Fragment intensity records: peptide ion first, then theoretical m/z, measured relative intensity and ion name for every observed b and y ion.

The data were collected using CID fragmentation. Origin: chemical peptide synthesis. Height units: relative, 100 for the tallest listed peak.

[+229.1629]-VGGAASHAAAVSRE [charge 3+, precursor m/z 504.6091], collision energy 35
304.16 2 y2+
391.19 42 y3+
405.23 83 b7++
420.72 21 y8++
440.75 100 b8++
443.28 1 b3+
464.24 5 y9++
476.26 42 b9++
490.26 16 y4+
499.75 2 y10++
511.78 13 b10++
514.32 5 b4+
561.30 41 y5+
585.36 15 b5+
592.29 3 y13++
604.83 3 b12++
632.34 86 y6+
672.39 43 b6+
703.37 58 y7+
840.43 2 y8+

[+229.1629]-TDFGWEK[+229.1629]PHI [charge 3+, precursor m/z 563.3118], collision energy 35
269.16 4 y2+
362.24 3 y4++
366.21 17 y3+
426.76 2 y5++
446.24 10 b2+
519.80 26 y6++
548.31 9 y7++
593.31 1 b3+
621.85 16 y8++
650.33 4 b4+
661.86 100 b7++
710.39 4 b8++
723.47 2 y4+
778.92 5 b9++
836.41 3 b5+
965.46 4 b6+

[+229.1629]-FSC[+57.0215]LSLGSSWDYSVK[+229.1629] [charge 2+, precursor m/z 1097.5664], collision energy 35
376.28 26 y1+
377.24 10 b1+
464.27 6 b2+
475.34 10 y2+
562.38 17 y3+
624.30 23 b3+
725.44 100 y4+
737.39 28 b4+
824.42 48 b5+
840.47 21 y5+
937.50 31 b6+
994.52 20 b7+
1026.55 17 y6+
1081.55 13 b8+
1113.58 14 y7+
1168.59 9 b9+
1200.61 16 y8+
1257.63 56 y9+
1354.67 4 b10+
1370.72 22 y10+
1457.75 29 y11+
1469.69 75 b11+
1570.83 9 y12+
1632.76 10 b12+
1719.79 10 b13+
1730.86 6 y13+
1817.89 10 y14+
1818.86 16 b14+

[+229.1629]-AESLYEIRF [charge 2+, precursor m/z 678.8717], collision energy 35
301.21 4 b1+
322.19 1 y2+
430.25 12 b2+
435.27 73 y3+
517.28 6 b3+
564.31 2 y4+
596.33 59 b8++
630.37 17 b4+
727.38 3 y5+
793.43 19 b5+
840.46 2 y6+
922.47 100 b6+
927.49 14 y7+
1035.56 9 b7+
1056.54 6 y8+

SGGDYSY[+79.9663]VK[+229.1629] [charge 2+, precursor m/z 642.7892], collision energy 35
202.08 2 b3+
317.11 14 b4+
376.28 69 y1+
403.21 4 y4++
475.34 92 y2+
480.17 32 b5+
484.74 41 y5++
542.25 6 y6++
567.20 14 b6+
570.76 11 y7++
599.27 7 y8++
718.37 54 y3+
805.41 100 y4+
810.23 20 b7+
909.30 24 b8+
968.47 21 y5+

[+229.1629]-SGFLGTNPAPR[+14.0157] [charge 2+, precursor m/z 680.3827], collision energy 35
284.66 2 y5++
286.19 12 y2+
317.20 16 b1+
357.22 5 y3+
363.70 2 y7++
374.22 24 b2+
420.24 1 y8++
454.28 43 y4+
493.77 21 y9++
521.29 71 b3+
522.29 48 y10++
568.32 25 y5+
634.38 67 b4+
669.37 21 y6+
691.40 17 b5+
726.39 75 y7+
792.45 32 b6+
839.47 49 y8+
906.49 100 b7+
986.54 14 y9+
1003.54 16 b8+
1043.56 33 y10+
1074.58 87 b9+
1171.63 15 b10+

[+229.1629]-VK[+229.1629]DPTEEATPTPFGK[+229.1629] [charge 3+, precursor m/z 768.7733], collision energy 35
329.24 3 b1+
339.21 18 y4++
343.75 2 b2++
376.28 4 y1+
389.74 2 y5++
401.27 100 b3++
433.30 15 y2+
438.26 6 y6++
488.79 3 y7++
500.32 4 b5++
564.84 11 b6++
580.37 11 y3+
588.83 2 y9++
629.36 25 b7++
664.88 41 b8++
677.42 58 y4+
686.50 2 b2+
715.40 92 b9++
752.40 1 y12++
778.47 8 y5+
801.52 16 b3+
814.45 36 b11++
875.52 92 y6+
936.51 3 b13++
965.02 2 b14++
976.57 12 y7+
988.54 4 y14++
1047.60 6 y8+
1128.67 2 b6+
1176.65 3 y9+
1257.71 2 b7+
1328.75 4 b8+
1429.79 11 b9+
1503.79 15 y12+

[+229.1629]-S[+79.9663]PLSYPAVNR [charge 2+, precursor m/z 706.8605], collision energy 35
289.16 5 y2+
388.23 1 y3+
397.17 42 b1+
459.27 2 y4+
508.78 3 y9++
556.32 22 y5+
607.31 8 b3+
719.38 15 y6+
806.42 11 y7+
857.40 2 b5+
919.50 1 y8+
1016.55 100 y9+
1025.49 2 b7+
1124.56 5 b8+
1238.60 4 b9+